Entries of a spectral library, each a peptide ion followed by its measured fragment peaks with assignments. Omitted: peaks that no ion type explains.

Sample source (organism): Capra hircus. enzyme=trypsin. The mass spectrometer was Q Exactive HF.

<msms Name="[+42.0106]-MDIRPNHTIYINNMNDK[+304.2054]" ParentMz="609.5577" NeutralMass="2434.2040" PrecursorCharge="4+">
<mz>104.053 110.071 136.076 146.063 451.315 453.716 495.235 504.239 551.774 560.782 566.339 642.315 663.355 680.386 769.365 906.425 1092.558 1120.553</mz>
<rel>62 100 35 9 44 31 76 71 24 24 20 19 10 19 21 10 10 10</rel>
<assignment>"imm(M)" "imm(H)" "imm(Y)" "a(1)+" "y(1)+" "b(7)++" "b(8)-H2O++" "b(8)++" "b(9)-H2O++" "b(9)++" "y(2)+" "b(10)++" "y(3)-NH3+" "y(3)+" "b(6)+" "b(7)+" "a(9)+" "b(9)+"</assignment>
</msms>
Posterior probability: 0.99

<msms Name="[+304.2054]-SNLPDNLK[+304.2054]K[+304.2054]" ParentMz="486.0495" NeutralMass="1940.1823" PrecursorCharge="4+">
<mz>305.209 327.130 392.240 442.310 451.315 478.288 488.273 498.851 506.283 555.871 591.372 613.389 619.368 661.911 831.450</mz>
<rel>15 14 19 16 32 12 19 3 100 8 11 5 15 9 3</rel>
<assignment>"tag ion" "int. PDN" "b(1)+" "y(2)++" "y(1)+" "a(2)+" "b(2)-H2O+" "y(3)++" "b(2)+" "y(4)++" "a(3)+" "y(5)++" "b(3)+" "y(6)++" "b(5)+"</assignment>
</msms>
Posterior probability: 0.99

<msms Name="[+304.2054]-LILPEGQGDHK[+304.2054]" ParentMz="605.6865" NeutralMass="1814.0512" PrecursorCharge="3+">
<mz>101.071 102.055 110.071 199.108 227.103 284.124 294.690 305.209 352.205 380.717 390.296 418.291 436.234 451.314 473.260 503.384 531.375 584.229 586.301 588.372 644.458 760.420 945.514 1171.619</mz>
<rel>10 7 95 8 13 8 19 31 5 5 9 100 6 54 6 7 56 6 15 23 23 10 5 5</rel>
<assignment>"imm(Q)" "imm(E)" "imm(H)" "int. PE-CO" "int. PE" "int. PEG" "y(2)++" "tag ion" "y(3)++" "y(4)++" "a(1)+" "b(1)+" "y(5)-NH3++" "y(1)+" "y(6)++" "a(2)+" "b(2)+" "int. PEGQGD" "y(8)++" "y(2)+" "b(3)+" "y(4)+" "y(6)+" "y(8)+"</assignment>
</msms>
Posterior probability: 0.99

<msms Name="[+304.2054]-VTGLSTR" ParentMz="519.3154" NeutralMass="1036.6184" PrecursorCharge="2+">
<mz>112.087 158.093 175.119 259.141 272.160 276.169 305.210 346.174 363.200 404.280 476.286 510.303 533.303 544.335 562.347 617.325 634.350 675.429</mz>
<rel>18 32 100 17 8 12 38 23 18 45 8 10 28 8 31 8 78 14</rel>
<assignment>"imm(R-NH3)" "y(1)-NH3+" "y(1)+" "y(2)-NH3+" "int. TGL" "y(2)+" "tag ion" "y(3)-NH3+" "y(3)+" "b(1)+" "y(4)+" "prec-H2O++" "y(5)+" "b(3)-H2O+" "b(3)+" "y(6)-NH3+" "y(6)+" "b(4)+"</assignment>
</msms>
Posterior probability: 0.99

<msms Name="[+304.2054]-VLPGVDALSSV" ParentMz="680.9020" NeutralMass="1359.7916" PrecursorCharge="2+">
<mz>147.076 155.081 157.061 157.133 159.077 175.071 183.113 185.128 187.072 187.107 201.123 205.118 215.102 254.150 272.161 274.140 292.150 300.155 305.208 369.177 376.282 404.277 440.214 489.366 517.360 553.298 671.435 742.508 770.503 885.530 928.574 956.567 1069.653</mz>
<rel>10 8 2 2 3 15 2 1 3 6 2 20 2 8 1 3 3 1 10 47 9 84 9 10 100 3 23 4 7 40 4 22 1</rel>
<assignment>"int. SS-CO" "int. PG" "int. SS-H2O" "int. AL-CO" "int. DA-CO" "int. SS" "int. LS-H2O" "int. AL" "int. DA" "y(2)-H2O+" "int. LS" "y(2)+" "int. VD" "int. PGV" "int. ALS" "y(3)-H2O+" "y(3)+" "int. DAL" "tag ion" "int. PGVD" "a(1)+" "b(1)+" "int. PGVDA" "a(2)+" "b(2)+" "int. PGVDAL" "b(4)+" "a(5)+" "b(5)+" "b(6)+" "a(7)+" "b(7)+" "b(8)+"</assignment>
</msms>
Posterior probability: 0.99